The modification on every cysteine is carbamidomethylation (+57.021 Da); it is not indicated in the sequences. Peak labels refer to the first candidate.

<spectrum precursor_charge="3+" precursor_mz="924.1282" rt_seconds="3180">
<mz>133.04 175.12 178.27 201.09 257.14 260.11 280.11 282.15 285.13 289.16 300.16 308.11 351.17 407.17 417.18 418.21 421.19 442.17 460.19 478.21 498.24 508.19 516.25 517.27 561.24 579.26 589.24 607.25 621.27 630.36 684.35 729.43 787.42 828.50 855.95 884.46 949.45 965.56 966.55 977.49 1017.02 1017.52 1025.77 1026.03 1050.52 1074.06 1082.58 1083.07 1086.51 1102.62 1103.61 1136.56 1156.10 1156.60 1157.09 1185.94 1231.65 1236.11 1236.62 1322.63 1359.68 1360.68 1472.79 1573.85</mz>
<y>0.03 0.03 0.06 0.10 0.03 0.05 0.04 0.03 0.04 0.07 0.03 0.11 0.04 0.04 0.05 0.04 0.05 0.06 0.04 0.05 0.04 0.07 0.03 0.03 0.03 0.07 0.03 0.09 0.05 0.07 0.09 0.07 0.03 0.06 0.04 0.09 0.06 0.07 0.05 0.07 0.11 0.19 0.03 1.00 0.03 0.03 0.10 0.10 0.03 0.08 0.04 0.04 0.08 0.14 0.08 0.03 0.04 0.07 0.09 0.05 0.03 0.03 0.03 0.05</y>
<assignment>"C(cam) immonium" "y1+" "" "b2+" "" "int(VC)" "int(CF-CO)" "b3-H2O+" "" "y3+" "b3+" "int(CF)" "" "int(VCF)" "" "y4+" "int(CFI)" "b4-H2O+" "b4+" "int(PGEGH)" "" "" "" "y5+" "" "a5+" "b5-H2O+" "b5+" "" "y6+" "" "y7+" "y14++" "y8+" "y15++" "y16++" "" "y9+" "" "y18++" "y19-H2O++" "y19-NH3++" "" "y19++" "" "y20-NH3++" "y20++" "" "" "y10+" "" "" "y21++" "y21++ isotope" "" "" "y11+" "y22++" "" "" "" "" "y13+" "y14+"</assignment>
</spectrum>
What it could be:
  EAVCFIPGEGHTLQEHHVVLVEGGR	0.99
Modifications: only the fixed ones
Chemical formula: C121H188N36O37S
Calculated mass: 2769.3657 Da
Precursor mass error: -1.1 ppm
Explained intensity: 74%
Backbone bonds with an ion: 20 of 24
Protein: Small ribosomal subunit protein uS12m (Mrps12, O35680)
Residues: 90-114
Precursor neutral mass: 2769.363 Da
Stretches of unproven order: E1-A2, G8-E9, L13-Q14

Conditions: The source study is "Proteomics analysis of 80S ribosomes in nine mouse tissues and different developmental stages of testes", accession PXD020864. Sample organism: Mus musculus. Sample details: material: kidney; time: adult; extract: 80S ribosome (monosome) proteins. The enzyme used for digestion was trypsin. Setup: Orbitrap Fusion Lumos, HCD.